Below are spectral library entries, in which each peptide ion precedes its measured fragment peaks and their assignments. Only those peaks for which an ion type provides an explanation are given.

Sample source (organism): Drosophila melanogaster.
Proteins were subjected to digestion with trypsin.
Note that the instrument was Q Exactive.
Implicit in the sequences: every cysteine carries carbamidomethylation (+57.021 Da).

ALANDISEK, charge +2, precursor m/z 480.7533
102.055/2.9% [Imm-E]
129.102/11.9% [y1-H2O+]
130.086/7.0% [y1-NH3+]
147.113/10.3% [y1+]
157.133/100.0% [a2+]
158.092/37.4% [int(AN-CO)]
185.129/33.5% [b2+]
186.087/5.3% [int(AN)]
201.122/2.9% [int(IS)]
258.145/4.3% [y2-H2O+]
276.155/3.2% [y2+]
301.114/17.4% [int(AND)]
363.187/28.0% [y3+]
476.272/19.5% [y4+]
591.296/12.9% [y5+]
705.338/13.9% [y6+]
776.375/41.7% [y7+]
How sure: 0.99

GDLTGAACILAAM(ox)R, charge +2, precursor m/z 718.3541
133.042/3.4% [Imm-C(cam)]
159.076/13.5% [int(TG)]
173.056/4.3% [b2+]
175.119/12.8% [y1+]
187.144/37.7% [int(LT-CO)]
197.129/3.7% [int(LT-H2O)]
215.139/35.2% [int(LT)]
230.114/12.0% [int(TGA)]
232.074/3.7% [int(AC)]
286.139/27.6% [b3+]
301.150/3.4% [int(TGAA)]
322.153/4.8% [y2+]
329.192/13.5% [y3-CH4SO+]
369.177/13.9% [b4-H2O+]
387.184/18.9% [b4+]
393.191/23.7% [y3+]
400.229/25.1% [y4-CH4SO+]
464.228/63.5% [y4+]
487.251/4.5% [a6+]
497.232/16.9% [b6-H2O+]
513.313/25.0% [y5-CH4SO+]
515.244/10.4% [b6+]
568.269/10.1% [b7-H2O+]
575.788/9.6% [y11++]
577.311/64.9% [y5+]
586.284/11.7% [b7+]
690.395/34.0% [y6+]
786.428/71.0% [y7-CH4SO+]
850.424/81.5% [y7+]
857.465/97.8% [y8-CH4SO+]
921.463/100.0% [y8+]
928.500/32.4% [y9-CH4SO+]
985.525/95.6% [y10-CH4SO+]
1049.520/79.2% [y10+]
How sure: 0.99

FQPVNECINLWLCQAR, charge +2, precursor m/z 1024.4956
120.081/61.7% [Imm-F]
133.043/2.4% [Imm-C(cam)]
169.133/26.6% [int(PV-CO)]
175.119/10.7% [y1+]
197.129/15.0% [int(PV)]
244.092/6.5% [int(NE)]
246.156/3.3% [y2+]
259.107/15.0% [b2-NH3+]
276.134/40.8% [b2+]
311.170/16.3% [int(PVN)]
373.186/2.8% [b3+]
374.214/7.9% [y3+]
404.123/6.9% [int(NEC)]
440.214/16.5% [int(PVNE)]
472.255/2.7% [b4+]
517.211/2.4% [int(NECI)]
534.245/37.5% [y4+]
569.269/2.6% [b5-NH3+]
600.243/13.0% [int(PVNEC)]
647.330/41.6% [y5+]
713.328/7.8% [int(PVNECI)]
816.378/2.7% [y6-NH3+]
833.408/62.0% [y6+]
878.421/13.5% [y14-NH3++]
946.494/15.4% [y7+]
1060.526/45.6% [y8+]
1173.615/25.4% [y9+]
1333.648/44.3% [y10+]
1462.699/12.9% [y11+]
1576.724/46.5% [y12+]
1675.788/4.6% [y13+]
1772.853/100.0% [y14+]
How sure: 0.99

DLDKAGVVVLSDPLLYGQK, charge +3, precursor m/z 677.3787
129.102/8.9% [y1-H2O+]
136.076/2.7% [Imm-Y]
147.112/4.9% [y1+]
183.148/5.2% [int(PL-CO)]
185.164/3.8% [int(VL-CO)]
201.122/12.2% [a2+]
211.143/5.6% [int(PL)]
213.159/4.4% [int(VL)]
229.117/3.4% [b2+]
315.164/1.7% [y3-NH3+]
324.228/4.1% [int(PLL)]
327.203/2.2% [int(AGVV)]
332.191/11.9% [y3+]
439.254/2.4% [int(DPLL)]
495.253/25.8% [y4+]
525.259/1.8% [b5-H2O+]
543.273/3.0% [b5+]
600.297/4.8% [b6+]
608.339/17.8% [y5+]
671.370/1.8% [precursor-H2O+++]
699.364/29.0% [b7+]
721.418/5.5% [y6+]
770.438/2.0% [a8+]
780.418/5.3% [b8-H2O+]
798.432/68.9% [b8+]
818.476/100.0% [y7+]
869.506/2.4% [a9+]
897.503/45.1% [b9+]
933.499/17.5% [y8+]
1020.532/26.6% [y9+]
1133.614/9.4% [y10+]
How sure: 0.99